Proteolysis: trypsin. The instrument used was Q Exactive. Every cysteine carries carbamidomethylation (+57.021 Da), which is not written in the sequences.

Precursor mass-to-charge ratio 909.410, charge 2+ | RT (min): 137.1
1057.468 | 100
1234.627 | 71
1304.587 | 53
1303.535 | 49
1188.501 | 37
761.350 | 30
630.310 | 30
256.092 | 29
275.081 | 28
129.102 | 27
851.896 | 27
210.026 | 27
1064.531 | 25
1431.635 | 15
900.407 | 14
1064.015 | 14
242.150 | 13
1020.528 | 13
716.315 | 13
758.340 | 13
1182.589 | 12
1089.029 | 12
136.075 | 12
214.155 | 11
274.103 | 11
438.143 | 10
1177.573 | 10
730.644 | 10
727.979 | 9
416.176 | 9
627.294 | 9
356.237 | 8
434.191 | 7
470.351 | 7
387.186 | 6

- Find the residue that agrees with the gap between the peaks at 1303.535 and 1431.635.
  Gap of 128.100 observed, consistent with residue mass 128.095 for lysine (K).

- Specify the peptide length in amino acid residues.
  Its length is 16 residues.

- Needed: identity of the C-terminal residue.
  Arginine, symbol R.

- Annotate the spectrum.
  627.294,y5
758.340,y6 +M
1057.468,y9 +PAM
1188.501,y10 +M
1303.535,y11 +D
1431.635,y12 +K
716.315,y12 2+
851.896,y15 2+ +TGL
274.103,b3 +DTG
387.186,b4 +L
630.310,b6 +KD
761.350,b7 +M
256.092,b3-H2O
900.407,p-H2O 2+

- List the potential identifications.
  DTGLKDMPAMMSMFSR
How sure: 0.99
Close rivals: none close

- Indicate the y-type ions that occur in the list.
  y5, y6, y9, y10, y11, y12 and y15.